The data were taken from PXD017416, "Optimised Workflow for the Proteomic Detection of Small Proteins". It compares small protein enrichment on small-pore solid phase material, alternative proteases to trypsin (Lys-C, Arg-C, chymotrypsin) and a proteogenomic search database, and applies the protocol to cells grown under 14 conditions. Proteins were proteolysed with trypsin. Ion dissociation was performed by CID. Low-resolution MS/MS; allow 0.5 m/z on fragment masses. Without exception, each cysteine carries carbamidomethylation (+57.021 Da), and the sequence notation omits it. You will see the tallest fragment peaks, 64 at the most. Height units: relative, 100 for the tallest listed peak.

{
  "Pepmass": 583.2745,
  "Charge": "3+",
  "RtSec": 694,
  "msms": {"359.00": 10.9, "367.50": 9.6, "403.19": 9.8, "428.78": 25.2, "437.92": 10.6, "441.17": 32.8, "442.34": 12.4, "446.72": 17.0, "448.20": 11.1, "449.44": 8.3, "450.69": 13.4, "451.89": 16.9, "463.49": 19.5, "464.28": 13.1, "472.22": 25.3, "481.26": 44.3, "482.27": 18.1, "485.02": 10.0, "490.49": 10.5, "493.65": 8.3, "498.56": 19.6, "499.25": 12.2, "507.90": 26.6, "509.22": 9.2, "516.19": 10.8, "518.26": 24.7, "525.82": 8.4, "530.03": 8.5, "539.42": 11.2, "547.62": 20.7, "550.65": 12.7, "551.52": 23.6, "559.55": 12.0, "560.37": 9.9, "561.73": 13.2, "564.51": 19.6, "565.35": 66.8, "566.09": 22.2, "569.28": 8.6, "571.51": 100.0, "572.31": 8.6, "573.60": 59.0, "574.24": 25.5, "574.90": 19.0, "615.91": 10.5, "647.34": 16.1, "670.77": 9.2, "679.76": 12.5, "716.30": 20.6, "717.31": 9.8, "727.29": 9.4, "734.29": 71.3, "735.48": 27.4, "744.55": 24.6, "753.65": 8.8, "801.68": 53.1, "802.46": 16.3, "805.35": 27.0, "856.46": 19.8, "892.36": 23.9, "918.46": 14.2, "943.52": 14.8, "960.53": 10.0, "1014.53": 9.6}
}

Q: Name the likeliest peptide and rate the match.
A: IERVNDESASEQENK
Certainty: near certain, 99%

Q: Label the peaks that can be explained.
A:
518.26: y4
647.34: y5 +E
734.29: y6 +S
805.35: y7 +A
403.19: y7++
892.36: y8 +S
446.72: y8++
727.29: b6
856.46: b7 +E
428.78: b7++
943.52: b8 +S
472.22: b8++
1014.53: b9 +A
507.90: b9++
551.52: b10++ +S
615.91: b11++ +E
679.76: b12++ +Q
801.68: b14++ +EN
716.30: y6-H2O
481.26: b4-NH3
744.55: b13++ or y13-H2O++
482.27: b4-NH3 isotope
735.48: y6 isotope

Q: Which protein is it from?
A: UDP-N-acetylglucosamine 1-carboxyvinyltransferase 1 (murAA, P70965), residues 414 to 428.

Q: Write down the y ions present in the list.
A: y4, y5, y6, y7 and y8.

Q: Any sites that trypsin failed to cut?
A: It contains 1, located after R3.

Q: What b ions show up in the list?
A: b6, b7, b8, b9, b10, b11, b12 and b14.